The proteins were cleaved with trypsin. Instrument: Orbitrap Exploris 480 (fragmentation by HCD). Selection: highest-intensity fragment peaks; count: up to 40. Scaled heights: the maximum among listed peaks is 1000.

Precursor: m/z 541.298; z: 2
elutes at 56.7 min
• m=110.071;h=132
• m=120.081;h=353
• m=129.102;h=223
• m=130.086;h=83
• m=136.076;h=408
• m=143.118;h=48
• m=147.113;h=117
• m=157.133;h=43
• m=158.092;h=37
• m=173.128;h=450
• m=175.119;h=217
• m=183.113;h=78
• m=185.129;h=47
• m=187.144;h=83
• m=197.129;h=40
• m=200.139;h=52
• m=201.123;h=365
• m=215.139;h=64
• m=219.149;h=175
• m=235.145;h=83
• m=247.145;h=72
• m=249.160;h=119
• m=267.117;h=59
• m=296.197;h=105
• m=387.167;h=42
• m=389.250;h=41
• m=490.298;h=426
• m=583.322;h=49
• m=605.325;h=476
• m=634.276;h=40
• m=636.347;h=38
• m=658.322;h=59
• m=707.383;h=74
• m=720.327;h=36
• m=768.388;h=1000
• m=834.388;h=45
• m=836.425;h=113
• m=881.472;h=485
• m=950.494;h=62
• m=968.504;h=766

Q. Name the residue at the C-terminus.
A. R = arginine.

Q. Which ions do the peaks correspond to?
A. y1 at 175.119; y3 at 389.250; y4 at 490.298; y5 at 605.325; y6 at 768.388; y7 at 881.472; y8 at 968.504; b2 at 201.123; y1-NH3 at 158.092; y8-H2O at 950.494; b2-H2O at 183.113; b3-H2O at 296.197; a2 at 173.128; internal TL-CO at 187.144; internal TL-H2O at 197.129; internal TL at 215.139; imm. Y at 136.076

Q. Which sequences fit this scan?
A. ISIYDTTLR
Chance of being right: 99%

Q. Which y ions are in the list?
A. y1, y3, y4, y5, y6, y7 and y8.

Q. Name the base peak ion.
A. The peak at m/z 768.388 is assigned to y6, which represents the last 6 residues (YDTTLR), charge 1+.